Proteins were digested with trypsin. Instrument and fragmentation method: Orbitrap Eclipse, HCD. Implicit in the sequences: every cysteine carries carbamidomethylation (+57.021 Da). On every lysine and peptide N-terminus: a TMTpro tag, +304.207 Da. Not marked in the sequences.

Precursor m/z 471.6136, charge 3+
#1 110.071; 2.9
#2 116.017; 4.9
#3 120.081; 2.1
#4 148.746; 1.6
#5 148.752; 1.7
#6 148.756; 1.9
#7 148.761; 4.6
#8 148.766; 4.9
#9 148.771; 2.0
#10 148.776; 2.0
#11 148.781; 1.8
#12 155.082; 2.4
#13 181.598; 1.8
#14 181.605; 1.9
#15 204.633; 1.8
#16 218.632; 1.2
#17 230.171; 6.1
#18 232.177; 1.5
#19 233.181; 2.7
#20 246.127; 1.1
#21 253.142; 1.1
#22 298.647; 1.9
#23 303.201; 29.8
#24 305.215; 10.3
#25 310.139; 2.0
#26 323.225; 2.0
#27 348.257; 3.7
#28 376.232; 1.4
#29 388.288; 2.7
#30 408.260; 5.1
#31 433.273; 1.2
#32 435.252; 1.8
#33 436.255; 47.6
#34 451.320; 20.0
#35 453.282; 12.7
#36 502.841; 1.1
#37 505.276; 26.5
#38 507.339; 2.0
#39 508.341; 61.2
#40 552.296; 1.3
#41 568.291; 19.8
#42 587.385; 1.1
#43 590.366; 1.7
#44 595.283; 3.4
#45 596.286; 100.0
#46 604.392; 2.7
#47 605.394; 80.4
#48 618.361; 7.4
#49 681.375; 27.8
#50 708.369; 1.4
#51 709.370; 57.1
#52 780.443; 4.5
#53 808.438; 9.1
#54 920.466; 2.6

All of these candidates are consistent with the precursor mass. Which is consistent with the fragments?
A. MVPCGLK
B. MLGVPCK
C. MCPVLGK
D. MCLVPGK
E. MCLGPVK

D fits best.

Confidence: 98%
Peak identities: b(2) at 596.286, y(3) at 605.394, y(2) at 508.341, b(3) at 709.370, b(1) at 436.255, y(3)(2+) at 303.201, a(3) at 681.375, y(1) at 451.320, a(2) at 568.291, cleaved tag at 305.215, b(4) at 808.438, a(1) at 408.260, a(4) at 780.443, int(PG) at 155.082, y(3)-H2O at 587.385